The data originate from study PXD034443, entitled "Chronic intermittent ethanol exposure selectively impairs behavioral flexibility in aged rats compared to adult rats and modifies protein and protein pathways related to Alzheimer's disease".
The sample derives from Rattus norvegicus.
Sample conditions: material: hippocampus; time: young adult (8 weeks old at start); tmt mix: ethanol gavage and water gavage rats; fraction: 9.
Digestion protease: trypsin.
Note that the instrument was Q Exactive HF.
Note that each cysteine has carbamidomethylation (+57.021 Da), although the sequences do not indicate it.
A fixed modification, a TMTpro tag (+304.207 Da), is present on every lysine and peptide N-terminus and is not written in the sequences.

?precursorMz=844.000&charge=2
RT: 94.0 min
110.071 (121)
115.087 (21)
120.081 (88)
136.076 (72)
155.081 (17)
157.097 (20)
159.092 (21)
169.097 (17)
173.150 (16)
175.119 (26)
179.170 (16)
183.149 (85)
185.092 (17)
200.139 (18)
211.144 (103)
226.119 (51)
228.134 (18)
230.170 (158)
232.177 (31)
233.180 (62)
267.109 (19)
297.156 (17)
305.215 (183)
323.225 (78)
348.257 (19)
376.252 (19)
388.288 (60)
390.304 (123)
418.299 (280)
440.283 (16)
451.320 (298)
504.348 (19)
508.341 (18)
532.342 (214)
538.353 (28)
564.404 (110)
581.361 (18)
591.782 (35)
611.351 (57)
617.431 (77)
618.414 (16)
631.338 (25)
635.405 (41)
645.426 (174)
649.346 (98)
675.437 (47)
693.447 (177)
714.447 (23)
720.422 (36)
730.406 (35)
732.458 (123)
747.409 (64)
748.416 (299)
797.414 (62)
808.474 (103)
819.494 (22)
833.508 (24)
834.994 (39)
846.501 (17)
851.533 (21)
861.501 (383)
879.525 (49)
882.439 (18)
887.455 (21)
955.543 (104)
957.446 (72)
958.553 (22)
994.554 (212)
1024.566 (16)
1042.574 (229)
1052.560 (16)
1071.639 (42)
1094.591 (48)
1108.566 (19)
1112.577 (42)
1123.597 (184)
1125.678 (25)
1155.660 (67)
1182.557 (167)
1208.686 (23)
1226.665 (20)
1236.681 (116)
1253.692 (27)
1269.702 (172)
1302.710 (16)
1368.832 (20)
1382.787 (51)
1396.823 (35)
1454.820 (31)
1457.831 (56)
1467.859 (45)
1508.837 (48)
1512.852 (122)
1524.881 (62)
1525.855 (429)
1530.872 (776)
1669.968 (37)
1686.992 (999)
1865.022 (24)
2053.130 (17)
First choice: INISFDELK
Confidence in the match: almost certain
Mods: only the fixed ones
Formula: C65[13C]14H129N13[15N]4O22
Calculated mass: 1685.9849 Da
Bond coverage: 8 of 8
From protein: GDP-Man:Man(3)GlcNAc(2)-PP-Dol alpha-1,2-mannosyltransferase (Alg11, A6IW88)
Location: 374-382
Organism: Rattus norvegicus
Precursor neutral mass: 1685.985 Da
Fragment matches:
m/z 451.32: y1
m/z 564.40: y2
m/z 693.45: y3
m/z 808.47: y4
m/z 955.54: y5
m/z 1042.57: y6
m/z 1155.66: y7
m/z 1269.70: y8
m/z 418.30: b1
m/z 532.34: b2
m/z 645.43: b3
m/z 732.46: b4
m/z 879.53: b5
m/z 994.55: b6
m/z 1123.60: b7
m/z 1236.68: b8
m/z 675.44: y3-H2O
m/z 1024.57: y6-H2O
m/z 714.45: b4-H2O
m/z 390.30: a1
m/z 504.35: a2
m/z 617.43: a3
m/z 851.53: a5
m/z 1208.69: a8
m/z 834.99: parent-H2O(2+)
m/z 1686.99: parent
m/z 120.08: immonium F
m/z 305.22: intact tag